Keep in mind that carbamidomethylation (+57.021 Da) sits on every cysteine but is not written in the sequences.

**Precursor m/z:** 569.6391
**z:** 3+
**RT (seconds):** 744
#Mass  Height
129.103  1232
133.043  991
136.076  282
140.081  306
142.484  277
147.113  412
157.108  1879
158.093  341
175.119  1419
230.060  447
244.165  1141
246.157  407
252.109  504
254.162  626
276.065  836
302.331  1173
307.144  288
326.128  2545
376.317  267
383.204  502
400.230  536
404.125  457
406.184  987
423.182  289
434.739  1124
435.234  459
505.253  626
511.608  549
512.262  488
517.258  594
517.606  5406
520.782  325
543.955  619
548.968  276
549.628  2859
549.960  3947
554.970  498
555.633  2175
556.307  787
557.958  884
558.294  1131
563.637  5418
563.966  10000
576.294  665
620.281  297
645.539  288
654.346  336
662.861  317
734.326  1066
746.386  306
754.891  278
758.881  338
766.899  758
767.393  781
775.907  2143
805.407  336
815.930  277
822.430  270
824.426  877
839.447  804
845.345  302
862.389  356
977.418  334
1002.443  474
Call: RPEEVTRPGERPQR
Reliability: 99%
Elemental formula: C70H119N27O23; Theoretical neutral mass: 1705.8972 Da; Mass error: -1.0 ppm; Matched intensity: 49%; Neutral mass: 1705.895 Da; Order not shown by the fragments: E4-R7, P8-E10, P12-Q13
Labelled peaks:
157.108,y_1-H2O
158.093,y_1-NH3
175.119,y_1
254.162,b_2
383.204,b_3
400.230,y_3
434.739,b_7^2
517.606,y_13^3
563.637,prec-H2O^3
563.966,prec-NH3^3
576.294,b_10^2
654.346,b_11^2
662.861,y_11^2
766.899,b_13^2
767.393,y_13-NH3^2
775.907,y_13^2
822.430,y_7-NH3
839.447,y_7

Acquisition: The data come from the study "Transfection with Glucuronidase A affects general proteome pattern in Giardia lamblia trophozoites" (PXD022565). The specimen is from Giardia duodenalis assemblage B. The sample: strain: WBC6; material: trophozoites; genotype: wild type (untransfected); medium: modified TYI-S-33. Digestion protease: trypsin. Spectra were acquired by HCD fragmentation; the instrument was Q Exactive HF.